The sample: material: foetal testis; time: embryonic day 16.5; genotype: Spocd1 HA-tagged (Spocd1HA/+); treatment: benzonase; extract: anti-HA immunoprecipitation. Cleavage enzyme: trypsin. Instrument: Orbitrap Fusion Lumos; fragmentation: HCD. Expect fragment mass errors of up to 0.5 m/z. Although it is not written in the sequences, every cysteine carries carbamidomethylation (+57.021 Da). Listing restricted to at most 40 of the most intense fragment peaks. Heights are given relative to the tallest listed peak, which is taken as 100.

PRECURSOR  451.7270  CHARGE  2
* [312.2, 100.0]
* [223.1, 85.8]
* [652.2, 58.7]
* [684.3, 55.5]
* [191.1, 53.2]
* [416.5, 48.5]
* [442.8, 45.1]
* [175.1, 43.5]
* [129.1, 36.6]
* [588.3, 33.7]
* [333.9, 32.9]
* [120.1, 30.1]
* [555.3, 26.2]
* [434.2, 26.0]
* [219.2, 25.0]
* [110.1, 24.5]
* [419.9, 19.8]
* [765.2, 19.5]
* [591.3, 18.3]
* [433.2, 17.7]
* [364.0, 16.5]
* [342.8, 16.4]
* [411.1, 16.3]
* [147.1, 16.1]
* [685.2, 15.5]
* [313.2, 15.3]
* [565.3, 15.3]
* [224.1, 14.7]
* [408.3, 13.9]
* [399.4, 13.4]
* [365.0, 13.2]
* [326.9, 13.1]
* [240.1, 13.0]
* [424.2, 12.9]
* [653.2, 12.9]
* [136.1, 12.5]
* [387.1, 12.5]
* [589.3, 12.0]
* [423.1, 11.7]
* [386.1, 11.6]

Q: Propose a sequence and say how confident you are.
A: AFEKDHR (prob. 98%)

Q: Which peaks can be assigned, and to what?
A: 110.1: Imm-H | 120.1: Imm-F | 175.1: y1 | 191.1: a2 | 219.2: b2 | 312.2: y2 | 342.8: y5^2+ | 416.5: y6^2+ | 442.8: precursor-H2O^2+ | 555.3: y4 | 591.3: b5 | 684.3: y5 | 685.2: y5 iso1

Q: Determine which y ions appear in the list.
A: y1, y2, y4, y5 and y6.

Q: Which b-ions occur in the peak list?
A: b2 and b5.

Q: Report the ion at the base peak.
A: The identity of the m/z 312.2 peak is y2: the last 2 residues (HR), charge 1+.

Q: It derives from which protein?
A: Eukaryotic translation initiation factor 4E transporter (Eif4enif1, Q9EST3), residues 164 to 170.